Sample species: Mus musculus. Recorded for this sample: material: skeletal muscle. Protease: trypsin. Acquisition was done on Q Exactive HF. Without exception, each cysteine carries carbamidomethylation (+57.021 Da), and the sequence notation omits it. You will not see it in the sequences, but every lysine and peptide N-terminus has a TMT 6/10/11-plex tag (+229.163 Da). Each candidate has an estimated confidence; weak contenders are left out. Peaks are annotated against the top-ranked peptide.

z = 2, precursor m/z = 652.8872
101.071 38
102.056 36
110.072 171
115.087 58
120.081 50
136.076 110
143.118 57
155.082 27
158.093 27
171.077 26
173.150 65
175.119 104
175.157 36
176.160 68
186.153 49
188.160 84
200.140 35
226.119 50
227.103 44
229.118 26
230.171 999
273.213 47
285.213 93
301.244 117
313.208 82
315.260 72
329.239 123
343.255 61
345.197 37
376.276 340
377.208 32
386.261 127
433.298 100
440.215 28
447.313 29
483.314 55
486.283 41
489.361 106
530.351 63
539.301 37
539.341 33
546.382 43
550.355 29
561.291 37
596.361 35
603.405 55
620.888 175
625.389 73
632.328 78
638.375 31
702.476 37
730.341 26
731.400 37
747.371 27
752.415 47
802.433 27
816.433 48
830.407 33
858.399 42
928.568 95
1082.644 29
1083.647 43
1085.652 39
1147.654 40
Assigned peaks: {"376.276": "y1+ +K", "489.361": "y2+ +I", "603.405": "y3+ +N", "702.476": "y4+ +V", "928.568": "y6+ +PE", "377.208": "b1+ +M[+15.9949]", "539.301": "b3-CH4SO+", "638.375": "b4-CH4SO+", "752.415": "b5-CH4SO+", "620.888": "precursor-CH4SO++", "102.056": "imm(E)", "230.171": "cleaved tag"}
Peptide call: M[+15.9949]PEVNIK
Confidence: probable, 90%
Precursor mass error: +1.8 ppm; Matched intensity: 41%; Backbone bonds with an ion: 5 of 6; Protein's organism: Mus musculus; Order not shown by the fragments: P2-E3